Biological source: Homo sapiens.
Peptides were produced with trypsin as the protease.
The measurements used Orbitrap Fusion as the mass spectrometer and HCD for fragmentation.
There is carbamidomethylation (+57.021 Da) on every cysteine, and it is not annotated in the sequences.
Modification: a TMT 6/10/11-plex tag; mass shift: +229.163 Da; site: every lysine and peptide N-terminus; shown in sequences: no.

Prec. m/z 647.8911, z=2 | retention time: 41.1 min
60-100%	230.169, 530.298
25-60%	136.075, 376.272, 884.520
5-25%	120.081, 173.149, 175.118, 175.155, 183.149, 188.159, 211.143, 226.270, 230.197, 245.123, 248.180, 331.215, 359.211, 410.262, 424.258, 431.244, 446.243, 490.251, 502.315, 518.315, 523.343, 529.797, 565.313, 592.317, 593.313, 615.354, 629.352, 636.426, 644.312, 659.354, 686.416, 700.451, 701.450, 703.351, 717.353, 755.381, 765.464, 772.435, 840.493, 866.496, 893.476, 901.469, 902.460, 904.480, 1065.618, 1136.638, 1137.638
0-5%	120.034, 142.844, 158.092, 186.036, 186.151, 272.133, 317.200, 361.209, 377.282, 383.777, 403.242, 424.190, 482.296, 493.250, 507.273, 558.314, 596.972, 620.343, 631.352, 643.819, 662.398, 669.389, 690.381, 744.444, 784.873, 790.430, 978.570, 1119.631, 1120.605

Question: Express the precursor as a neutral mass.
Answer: 1293.768 Da; that is (m/z − 1.00728) times 2.

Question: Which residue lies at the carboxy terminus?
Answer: Residue: lysine (K).

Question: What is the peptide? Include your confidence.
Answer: SNVEIFK
Match confidence: confident, 99%

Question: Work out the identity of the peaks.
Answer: immonium F 120.081 | whole tag 230.169 | b1 317.200 | y1 376.272 | a2 403.242 | y5-NH3^2+ 424.258 | b2 431.244 | a3 502.315 | y2 523.343 | a4 631.352 | y3 636.426 | b4 659.354 | a5 744.444 | y4 765.464 | b5 772.435 | y6 978.570

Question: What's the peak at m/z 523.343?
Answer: The ion y2 gives the peak at m/z 523.343; it corresponds to the last 2 residues (FK), charge 1+.

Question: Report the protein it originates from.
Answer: Protein SDA1 homolog (SDAD1, Q9NVU7), residues 40 to 46.